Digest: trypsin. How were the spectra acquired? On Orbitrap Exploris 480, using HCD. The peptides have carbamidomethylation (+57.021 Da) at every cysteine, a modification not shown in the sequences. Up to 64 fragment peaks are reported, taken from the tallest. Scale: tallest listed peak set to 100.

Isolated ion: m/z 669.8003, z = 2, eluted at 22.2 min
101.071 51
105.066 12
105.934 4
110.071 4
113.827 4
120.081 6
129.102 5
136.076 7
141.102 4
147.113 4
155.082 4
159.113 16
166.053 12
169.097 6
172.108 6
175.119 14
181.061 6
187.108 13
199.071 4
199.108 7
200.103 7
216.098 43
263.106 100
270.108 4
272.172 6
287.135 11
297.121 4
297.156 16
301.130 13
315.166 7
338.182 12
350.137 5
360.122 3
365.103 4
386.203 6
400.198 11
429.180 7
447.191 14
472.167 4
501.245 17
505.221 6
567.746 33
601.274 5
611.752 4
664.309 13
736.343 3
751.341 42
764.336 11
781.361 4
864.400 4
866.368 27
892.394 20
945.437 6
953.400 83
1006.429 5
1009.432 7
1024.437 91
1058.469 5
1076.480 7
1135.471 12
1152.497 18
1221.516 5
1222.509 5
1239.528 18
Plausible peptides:
1) VSQASDSYYYR	0.99
Molecular formula: C59H83N15O21
Theoretical neutral mass: 1337.5888 Da
Mass error: -2.1 ppm
Intensity explained: 64%
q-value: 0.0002
Measured neutral mass: 1337.586 Da
Fragment assignments:
101.071 51 imm Q
105.066 12 ?
105.934 4 ?
110.071 4 ?
113.827 4 ?
120.081 6 ?
129.102 5 ?
136.076 7 imm Y
141.102 4 ?
147.113 4 ?
155.082 4 ?
159.113 16 a2
166.053 12 ?
169.097 6 b2-H2O
172.108 6 internal-QA-CO
175.119 14 y1
181.061 6 ?
187.108 13 b2
199.071 4 ?
199.108 7 ?
200.103 7 internal-QA
216.098 43 internal-SQ
263.106 100 ?
270.108 4 ?
272.172 6 ?
287.135 11 internal-SQA
297.121 4 ?
297.156 16 b3-H2O
301.130 13 ?
315.166 7 b3
338.182 12 y2
350.137 5 ?
360.122 3 ?
365.103 4 ?
386.203 6 b4
400.198 11 ?
429.180 7 ?
447.191 14 ?
472.167 4 ?
501.245 17 y3
505.221 6 ?
567.746 33 y9-H2O++
601.274 5 ?
611.752 4 y10-NH3++
664.309 13 y4
736.343 3 ?
751.341 42 y5
764.336 11 ?
781.361 4 ?
864.400 4 ?
866.368 27 y6
892.394 20 ?
945.437 6 ?
953.400 83 y7
1006.429 5 y8-H2O
1009.432 7 ?
1024.437 91 y8
1058.469 5 ?
1076.480 7 ?
1135.471 12 y9-NH3
1152.497 18 y9
1221.516 5 y10-H2O
1222.509 5 y10-NH3
1239.528 18 y10